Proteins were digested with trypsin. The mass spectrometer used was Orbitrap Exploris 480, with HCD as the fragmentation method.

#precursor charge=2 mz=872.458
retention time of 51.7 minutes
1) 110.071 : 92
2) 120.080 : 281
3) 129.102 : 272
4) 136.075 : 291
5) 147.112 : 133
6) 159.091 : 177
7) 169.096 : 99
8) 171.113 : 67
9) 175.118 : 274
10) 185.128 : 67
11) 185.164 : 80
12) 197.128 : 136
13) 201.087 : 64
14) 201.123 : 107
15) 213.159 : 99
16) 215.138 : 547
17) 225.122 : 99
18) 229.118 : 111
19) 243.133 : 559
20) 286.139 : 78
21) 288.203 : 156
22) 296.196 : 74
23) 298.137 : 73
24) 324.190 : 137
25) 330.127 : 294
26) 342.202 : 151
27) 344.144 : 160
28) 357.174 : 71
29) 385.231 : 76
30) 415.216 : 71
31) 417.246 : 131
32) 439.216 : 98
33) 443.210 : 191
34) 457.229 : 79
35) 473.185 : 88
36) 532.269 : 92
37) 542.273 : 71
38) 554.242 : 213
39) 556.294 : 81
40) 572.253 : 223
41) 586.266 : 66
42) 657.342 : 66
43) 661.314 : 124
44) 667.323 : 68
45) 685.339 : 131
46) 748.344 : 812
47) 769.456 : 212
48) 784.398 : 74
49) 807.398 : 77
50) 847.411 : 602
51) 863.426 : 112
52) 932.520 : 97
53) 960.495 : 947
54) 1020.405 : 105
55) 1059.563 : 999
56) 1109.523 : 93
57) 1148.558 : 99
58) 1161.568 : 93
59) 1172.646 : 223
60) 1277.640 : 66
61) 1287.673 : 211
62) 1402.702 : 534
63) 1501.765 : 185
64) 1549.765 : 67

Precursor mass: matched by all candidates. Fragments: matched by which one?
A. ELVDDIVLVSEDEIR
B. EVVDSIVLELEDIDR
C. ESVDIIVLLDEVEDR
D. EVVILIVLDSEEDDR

Best fit: A
Count of matched b and y ions: 19 for A, 3 for B, 2 for C and 2 for D.

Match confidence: very strong
Peak assignments: 1059.563 is y9, 960.495 is y8, 748.344 is y6, 847.411 is y7, 243.133 is b2, 215.138 is a2, 1402.702 is y12, 330.127 is internal VDD, 175.118 is y1, 1172.646 is y10, 572.253 is b5, 554.242 is b5-H2O, 1287.673 is y11, 443.210 is internal LVDD, 1501.765 is y13, 344.144 is internal DDI, 288.203 is y2, 342.202 is b3, 324.190 is b3-H2O, 417.246 is y3, 685.339 is b6, 661.314 is y5, 229.118 is internal DI, 201.123 is internal DI-CO, 213.159 is internal LV, 225.122 is b2-H2O, 439.216 is b4-H2O, 532.269 is y4, 185.164 is internal LV-CO, 457.229 is b4, 784.398 is b7, 667.323 is b6-H2O, 657.342 is a6